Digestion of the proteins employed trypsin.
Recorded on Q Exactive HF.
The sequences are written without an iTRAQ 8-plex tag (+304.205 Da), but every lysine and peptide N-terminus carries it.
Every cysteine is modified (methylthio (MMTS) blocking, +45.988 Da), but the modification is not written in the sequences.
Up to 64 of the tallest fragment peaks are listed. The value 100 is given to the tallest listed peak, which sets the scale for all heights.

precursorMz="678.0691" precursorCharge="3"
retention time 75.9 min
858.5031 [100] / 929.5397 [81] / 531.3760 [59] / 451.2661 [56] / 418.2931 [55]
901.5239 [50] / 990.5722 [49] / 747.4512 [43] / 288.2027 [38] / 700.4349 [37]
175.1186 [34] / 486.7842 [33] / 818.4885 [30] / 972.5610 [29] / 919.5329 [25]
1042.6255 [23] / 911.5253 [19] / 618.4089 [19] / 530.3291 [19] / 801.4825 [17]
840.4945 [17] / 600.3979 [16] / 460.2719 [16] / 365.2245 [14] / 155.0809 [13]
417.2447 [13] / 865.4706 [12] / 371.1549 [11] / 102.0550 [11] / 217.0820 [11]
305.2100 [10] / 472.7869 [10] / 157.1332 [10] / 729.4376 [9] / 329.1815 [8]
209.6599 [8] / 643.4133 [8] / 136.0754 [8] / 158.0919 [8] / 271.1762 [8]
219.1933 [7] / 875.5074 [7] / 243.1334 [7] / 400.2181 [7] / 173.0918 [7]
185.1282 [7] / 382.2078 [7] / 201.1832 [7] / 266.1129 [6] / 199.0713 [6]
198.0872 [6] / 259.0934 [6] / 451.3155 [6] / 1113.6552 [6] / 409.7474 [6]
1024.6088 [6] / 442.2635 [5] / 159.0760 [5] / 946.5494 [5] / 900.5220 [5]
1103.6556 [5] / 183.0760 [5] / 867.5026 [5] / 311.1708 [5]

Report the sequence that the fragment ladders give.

The precursor appears at m/z 678.0691 with charge 3+; its neutral mass is 2031.185 Da.

y series, C-terminal residue first, counted from water plus a proton (19.018):
y1 175.1186: +156.1008 = R
y2 288.2027: +113.0841 = L/I
y3 417.2447: +129.0420 = E
y4 530.3291: +113.0844 = L/I
y5 643.4133: +113.0842 = L/I
y6 700.4349: +57.0216 = G
y7 801.4825: +101.0476 = T
y8 858.5031: +57.0206 = G
y9 929.5397: +71.0366 = A
y10 1042.6255: +113.0858 = L/I
y11 1113.6552: +71.0297 = A
Remaining mass between the last y ion and MH+: 918.54 = a stretch of undetermined residues

Stepping through the b ions from the N-terminus, beginning from a proton (1.007):
b1 418.2931: +417.2858 = L/I with the terminal +304.21
b2 531.3760: +113.0829 = L/I
b3 618.4089: +87.0329 = S
b4 747.4512: +129.0423 = E
b5 818.4885: +71.0373 = A
b6 919.5329: +101.0444 = T
b7 990.5722: +71.0393 = A
b8 1103.6556: +113.0834 = L/I

LISEATAIAGTGLIELR, calculated mass 2031.188 Da, is the peptide that was matched. The ladders do not distinguish L from I.

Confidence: near certain
Assignments:
imm(E)	102.06
internal-AT-H2O	155.08
internal-AI-CO	157.13
y1-NH3	158.09
internal-GT	159.08
internal-AT	173.09
y1	175.12
internal-AI	185.13
internal-SE-H2O	199.07
internal-SE	217.08
internal-IE	243.13
y2-NH3	271.18
y2	288.20
tag ion	305.21
internal-GTGL	329.18
y3-NH3	400.22
y3	417.24
b1	418.29
y4	530.33
b2	531.38
b3-H2O	600.40
b3	618.41
y5	643.41
y6	700.43
b4-H2O	729.44
b4	747.45
y7	801.48
b5	818.49
y8-H2O	840.49
y8	858.50
b6-H2O	901.52
y9-H2O	911.53
b6	919.53
y9	929.54
b7-H2O	972.56
b7	990.57
y10-H2O	1024.61
y10	1042.63
b8	1103.66
y11	1113.66